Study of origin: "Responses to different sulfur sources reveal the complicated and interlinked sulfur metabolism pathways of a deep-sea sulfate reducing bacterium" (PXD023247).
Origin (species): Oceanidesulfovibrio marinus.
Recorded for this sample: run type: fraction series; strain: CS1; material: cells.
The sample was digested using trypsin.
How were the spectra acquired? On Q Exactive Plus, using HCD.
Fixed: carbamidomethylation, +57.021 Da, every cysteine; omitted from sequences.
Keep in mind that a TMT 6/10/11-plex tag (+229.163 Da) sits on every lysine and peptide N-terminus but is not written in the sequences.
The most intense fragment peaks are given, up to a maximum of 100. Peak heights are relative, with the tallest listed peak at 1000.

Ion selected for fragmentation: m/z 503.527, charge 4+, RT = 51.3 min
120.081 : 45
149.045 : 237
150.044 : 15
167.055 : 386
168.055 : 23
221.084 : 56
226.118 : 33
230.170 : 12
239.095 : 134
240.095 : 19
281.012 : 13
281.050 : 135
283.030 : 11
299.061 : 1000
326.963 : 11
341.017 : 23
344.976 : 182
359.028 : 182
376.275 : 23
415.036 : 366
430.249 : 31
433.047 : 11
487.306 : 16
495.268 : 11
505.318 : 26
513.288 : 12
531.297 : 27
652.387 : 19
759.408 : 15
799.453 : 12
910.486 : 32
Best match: AETLDIDPQFFEK
Probability: 90%
Molecular formula: C87[13C]8H145N17[15N]2O28
Calculated monoisotopic mass: 2010.0716 Da
Share of listed intensity explained: 9%
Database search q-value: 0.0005
From protein: Lon protease (lon, A0A6P1ZFG2)
Residues: 680-692
Peaks accounted for: 120.081 = immonium F; 230.170 = whole tag; 376.275 = y1; 430.249 = b2; 487.306 = y2-H2O; 505.318 = y2; 513.288 = b3-H2O; 531.297 = b3; 652.387 = y3; 759.408 = b5; 799.453 = y4; 910.486 = y5-NH3